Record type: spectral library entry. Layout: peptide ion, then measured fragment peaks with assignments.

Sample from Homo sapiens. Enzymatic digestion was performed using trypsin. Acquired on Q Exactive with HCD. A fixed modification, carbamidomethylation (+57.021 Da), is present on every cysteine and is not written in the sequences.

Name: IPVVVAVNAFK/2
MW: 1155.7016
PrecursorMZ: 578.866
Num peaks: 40
84.0450 6
84.0820 14 immonium K-NH3
86.0975 100 immonium L/I
102.0562 9
110.0718 7
120.0824 18 immonium F
129.1039 17 y1-H2O
130.0874 8 y1-NH3
136.0765 8
147.1152 17 y1
169.1354 48 internal-PV-CO
171.1512 7 internal-VV-CO
175.1189 6
183.0794 5
183.1513 19 a2
197.1309 55 internal-PV
199.1458 7 internal-VV
199.1833 5
211.1464 24 b2
228.1344 4
244.1685 8
294.1831 7 y2
296.2017 26 internal-PVV
297.1222 7
310.2152 10 b3
356.2036 5
395.2693 7 internal-PVVV
409.2855 7 b4
466.3028 5
479.2646 9 y4
522.3204 29 y10(2+)
616.3629 5
649.3760 26 y6
657.3595 12
748.4437 43 y7
770.4374 6
847.5117 56 y8
910.4050 5
946.5845 29 y9
1043.6328 10 y10
Certainty: very strong

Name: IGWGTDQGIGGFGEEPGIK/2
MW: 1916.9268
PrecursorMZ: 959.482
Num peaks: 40
136.0772 14
159.0936 36 immonium W
183.1508 20
211.1473 16
283.1474 16
340.1907 24
368.1995 14
414.2835 57
543.3088 15 y5
554.2578 14
729.3842 20 y7
803.8892 20
804.4048 15
875.4149 17
876.4344 21 y8
925.5179 49
933.4705 19 y9
990.5006 69 y10
992.5088 30
994.5946 14
1038.5449 15
1039.4923 13
1103.5847 15 y11
1153.5665 14
1154.5278 24
1155.6312 22
1160.6060 43 y12
1161.5808 23
1255.6788 100
1257.6500 15
1267.5775 18
1376.8456 23
1396.6198 16
1402.8420 19
1403.6970 27 y14
1503.7693 25
1504.7516 31 y15
1505.7189 13
1561.7401 19 y16
1606.7380 15
Certainty: very strong

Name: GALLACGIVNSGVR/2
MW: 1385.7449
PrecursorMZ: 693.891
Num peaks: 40
110.0723 7
120.0822 10
129.1039 9
136.0768 13
147.1151 8
175.1216 12 y1
197.1309 18
199.1827 9 internal-LL-CO
227.1790 8 internal-LL
242.1525 90 b3
261.1275 10
285.1984 10
288.0857 29
289.0978 7 internal-ACG
313.1913 23
327.2459 10
355.2445 12 b4
373.1718 9
392.1725 7
398.2853 10
401.1695 11
426.2718 9 b5
481.2523 7 y9(2+)
532.2915 18 y5
631.3594 34 y6
718.4349 9
744.4507 13 y7
801.4671 56 y8
830.5208 10
873.5279 13
874.5192 8
961.5010 91 y9
986.6154 8
993.5984 8
994.5981 10
995.5945 14
1032.5367 100 y10
1071.6014 9
1145.6267 19 y11
1146.5938 11
Certainty: very strong

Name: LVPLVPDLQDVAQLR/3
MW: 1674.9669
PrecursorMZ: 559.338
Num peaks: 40
120.0822 42
129.1037 95
136.0770 24
147.1094 41
149.0825 18
183.1520 25
185.1669 51 a2
197.1318 17
211.1459 64
213.0884 17
213.1623 17 b2
215.1430 100
231.1008 44
242.1536 18
243.1369 80
310.2098 39 b3
318.1334 36
429.7099 23
438.7247 26
447.2426 29
487.3024 65 y4
494.2327 29
503.2360 21
522.2906 38
540.9139 22
541.9256 17
542.2885 17
550.7731 34
569.2634 17 internal-PDLQD
586.3664 32 y5
701.4028 72 y6
702.3961 33
747.3832 53
829.4607 18 y7
858.4243 29
876.4301 83
972.4410 25
1005.4622 25
1154.6100 37 y10
1155.6324 26
Certainty: very strong

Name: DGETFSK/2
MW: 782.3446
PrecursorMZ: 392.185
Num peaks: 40
56.0504 18
70.0660 100
71.0862 14
74.0605 15 immonium T
84.0453 19 immonium E-H2O
84.0820 46 immonium K-NH3
86.0977 27
88.0404 83 a1
102.0564 33 immonium E
110.0726 16
120.0822 54 immonium F
125.0724 21
127.0517 15
129.1035 60 y1-H2O
130.0878 28 y1-NH3
145.0631 27 a2
147.1145 61 y1
149.0252 81
167.0366 18
173.0577 25 b2
175.1203 15
184.1103 16
185.0578 47
203.0680 28
231.0635 18
234.1481 47 y2
258.1469 22
276.1584 26
287.1689 17
335.6962 18
357.0712 18
363.1935 19
375.6921 27
376.2107 19
381.2162 17 y3
387.1936 21
440.9163 15
482.2657 35 y4
552.2742 25
573.3320 33
Certainty: very strong